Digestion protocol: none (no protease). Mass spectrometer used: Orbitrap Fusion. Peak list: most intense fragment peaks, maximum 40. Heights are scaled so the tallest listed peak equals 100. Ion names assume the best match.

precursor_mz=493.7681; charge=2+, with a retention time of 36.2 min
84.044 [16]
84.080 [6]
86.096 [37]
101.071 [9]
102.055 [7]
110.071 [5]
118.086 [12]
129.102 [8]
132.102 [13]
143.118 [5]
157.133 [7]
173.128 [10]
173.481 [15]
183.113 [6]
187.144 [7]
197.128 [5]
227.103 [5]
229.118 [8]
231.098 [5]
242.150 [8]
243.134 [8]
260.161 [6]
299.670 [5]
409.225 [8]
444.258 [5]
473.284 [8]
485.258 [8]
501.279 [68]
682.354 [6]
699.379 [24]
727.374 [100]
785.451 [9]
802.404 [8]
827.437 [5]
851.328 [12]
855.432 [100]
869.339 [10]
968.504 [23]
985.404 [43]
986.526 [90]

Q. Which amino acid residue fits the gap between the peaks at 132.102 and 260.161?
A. They sit 128.059 apart, and that matches glutamine (Q) (residue mass 128.059).

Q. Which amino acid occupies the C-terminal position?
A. L/I (leucine or isoleucine).

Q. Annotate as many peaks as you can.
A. 132.102 y1, 260.161 y2, 444.258 b4, 501.279 b5, 299.670 b6++, 727.374 b7, 855.432 b8, 242.150 y2-H2O, 243.134 y2-NH3, 473.284 a5, 699.379 a7, 827.437 a8, 485.258 parent-NH3++, 986.526 parent, 227.103 int. PE, 84.044 Imm-E-H2O, 86.096 Imm-L/I, 101.071 Imm-Q, 102.055 Imm-E

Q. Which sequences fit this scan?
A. RLSSGPEQI (99%)

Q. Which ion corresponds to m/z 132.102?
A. Identity of m/z 132.102: y1 - the last residue (I), charge 1+.

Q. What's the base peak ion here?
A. m/z 727.374 is labelled b7, which refers to the first 7 residues (RLSSGPE), charge 1+.

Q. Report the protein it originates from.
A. Pyridoxal-dependent decarboxylase domain-containing protein 1 (PDXDC1, Q6P996), residues 734 to 742.

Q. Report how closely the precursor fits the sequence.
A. The m/z calculates to 493.7669, so the error is +2.4 ppm.